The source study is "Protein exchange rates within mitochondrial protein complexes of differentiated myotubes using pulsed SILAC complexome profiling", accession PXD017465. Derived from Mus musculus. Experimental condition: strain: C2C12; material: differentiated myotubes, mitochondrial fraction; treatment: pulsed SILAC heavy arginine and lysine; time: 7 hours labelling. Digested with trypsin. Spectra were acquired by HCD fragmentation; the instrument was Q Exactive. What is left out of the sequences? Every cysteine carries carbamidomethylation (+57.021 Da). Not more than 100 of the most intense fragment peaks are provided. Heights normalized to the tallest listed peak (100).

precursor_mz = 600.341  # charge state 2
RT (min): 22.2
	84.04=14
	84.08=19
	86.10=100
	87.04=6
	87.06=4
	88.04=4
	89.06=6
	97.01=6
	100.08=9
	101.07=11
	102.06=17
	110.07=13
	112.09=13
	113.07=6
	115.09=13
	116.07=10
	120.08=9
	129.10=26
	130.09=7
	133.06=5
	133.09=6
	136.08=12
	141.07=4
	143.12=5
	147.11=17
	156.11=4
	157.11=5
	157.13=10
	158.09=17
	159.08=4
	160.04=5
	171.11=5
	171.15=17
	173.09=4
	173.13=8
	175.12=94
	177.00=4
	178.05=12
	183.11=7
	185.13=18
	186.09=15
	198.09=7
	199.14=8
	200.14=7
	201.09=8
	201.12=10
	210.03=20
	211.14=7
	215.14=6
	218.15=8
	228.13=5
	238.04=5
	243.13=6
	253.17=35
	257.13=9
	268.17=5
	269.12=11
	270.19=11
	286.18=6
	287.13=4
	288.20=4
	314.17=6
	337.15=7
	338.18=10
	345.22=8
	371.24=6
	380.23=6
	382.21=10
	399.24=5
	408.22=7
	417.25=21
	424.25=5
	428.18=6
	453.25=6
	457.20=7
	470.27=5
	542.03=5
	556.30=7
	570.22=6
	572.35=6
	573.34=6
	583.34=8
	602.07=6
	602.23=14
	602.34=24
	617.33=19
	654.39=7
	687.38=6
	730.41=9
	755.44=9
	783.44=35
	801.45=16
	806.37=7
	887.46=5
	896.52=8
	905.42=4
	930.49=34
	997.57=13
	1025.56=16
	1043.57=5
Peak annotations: 175.12 (y1); 417.25 (y3); 617.33 (y5); 730.41 (y6); 801.45 (y7); 930.49 (y8); 270.19 (b2); 399.24 (b3); 470.27 (b4); 654.39 (b6); 783.44 (b7); 896.52 (b8); 1025.56 (b9); 157.11 (y1-H2O); 158.09 (y1-NH3); 287.13 (y2-NH3); 253.17 (b2-NH3); 382.21 (b3-NH3); 453.25 (b4-NH3); 371.24 (a3); 755.44 (a7); 997.57 (a9); 157.13 (AI-CO internal); 173.09 (EA-CO internal); 185.13 (AI internal); 201.09 (EA internal); 215.14 (EL-CO internal); 243.13 (EL internal); 314.17 (EAI internal); 84.04 (E-H2O immonium); 86.10 (L/I immonium); 102.06 (E immonium); 112.09 (R-NH3 immonium)
Matches: {"LREAIAELER": "99%"}
Chemical formula: C51H90N16O17
Theoretical neutral mass: 1198.6670 Da
Intensity explained: 51%
Bond coverage: 8 of 9
Precursor neutral mass: 1198.667 Da